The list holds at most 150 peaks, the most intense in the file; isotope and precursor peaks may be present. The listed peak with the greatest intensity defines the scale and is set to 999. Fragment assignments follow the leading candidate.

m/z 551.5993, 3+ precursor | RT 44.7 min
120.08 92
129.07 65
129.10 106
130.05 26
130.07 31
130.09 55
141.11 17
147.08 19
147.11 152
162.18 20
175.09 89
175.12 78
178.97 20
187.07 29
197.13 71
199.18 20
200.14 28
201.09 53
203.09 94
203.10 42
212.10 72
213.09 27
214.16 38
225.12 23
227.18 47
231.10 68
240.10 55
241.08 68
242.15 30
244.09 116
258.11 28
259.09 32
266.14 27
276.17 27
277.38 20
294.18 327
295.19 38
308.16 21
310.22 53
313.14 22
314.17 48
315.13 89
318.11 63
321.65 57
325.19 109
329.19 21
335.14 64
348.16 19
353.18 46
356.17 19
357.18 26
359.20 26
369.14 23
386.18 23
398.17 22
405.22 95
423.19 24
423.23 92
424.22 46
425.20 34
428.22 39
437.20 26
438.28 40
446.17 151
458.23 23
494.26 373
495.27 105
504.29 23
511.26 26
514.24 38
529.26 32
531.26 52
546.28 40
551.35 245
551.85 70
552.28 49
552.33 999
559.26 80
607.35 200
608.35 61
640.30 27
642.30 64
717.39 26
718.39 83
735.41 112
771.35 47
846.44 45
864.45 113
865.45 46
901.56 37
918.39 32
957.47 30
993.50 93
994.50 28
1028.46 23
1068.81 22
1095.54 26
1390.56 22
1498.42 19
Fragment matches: [(147.11, "y1 +K"), (294.18, "y2 +F"), (423.23, "y3 +E"), (494.26, "y4 +A"), (607.35, "y5 +I"), (735.41, "y6 +Q"), (864.45, "y7 +E"), (993.50, "y8 +E"), (203.09, "b2 +MA"), (318.11, "b3 +D"), (446.17, "b4 +Q"), (559.26, "b5 +L"), (918.39, "b8 +TEE"), (129.10, "y1-H2O"), (130.09, "y1-NH3"), (276.17, "y2-H2O"), (405.22, "y3-H2O"), (717.39, "y6-H2O"), (718.39, "y6-NH3"), (359.20, "y6-H2O++"), (846.44, "y7-H2O"), (642.30, "b6-H2O"), (771.35, "b7-H2O"), (175.09, "a2"), (531.26, "a5"), (187.07, "int AD"), (201.09, "int AE"), (203.10, "int TE-CO"), (213.09, "int TE-H2O"), (214.16, "int QL-CO"), (231.10, "int TE"), (240.10, "int EQ-H2O"), (241.08, "int EE-H2O"), (242.15, "int QL"), (244.09, "int DQ"), (258.11, "int EQ"), (259.09, "int EE"), (314.17, "int IAE"), (315.13, "int ADQ"), (348.16, "int AEF"), (357.18, "int DQL"), (428.22, "int ADQL"), (458.23, "int DQLT"), (120.08, "F immonium"), (295.19, "y2 isotope"), (495.27, "y4 isotope"), (608.35, "y5 isotope"), (865.45, "y7 isotope"), (994.50, "y8 isotope")]
Ranked matches:
1. MADQLTEEQIAEFK (secure, 99%)
Molecular formula: C71H113N17O26S
Explained intensity: 56%
Organism: Trichoplusia ni

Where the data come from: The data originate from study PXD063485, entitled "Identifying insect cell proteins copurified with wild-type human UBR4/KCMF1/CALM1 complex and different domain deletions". The sample material stems from Trichoplusia ni. Conditions of this sample: strain: High Five cells; material: purified recombinant human UBR4/KCMF1/CALM1 complex with copurified insect proteins; extract: HisTrap affinity and size-exclusion purification. The proteins underwent trypsin digestion. Instrument used: Orbitrap Exploris 480. Fragmentation used: HCD.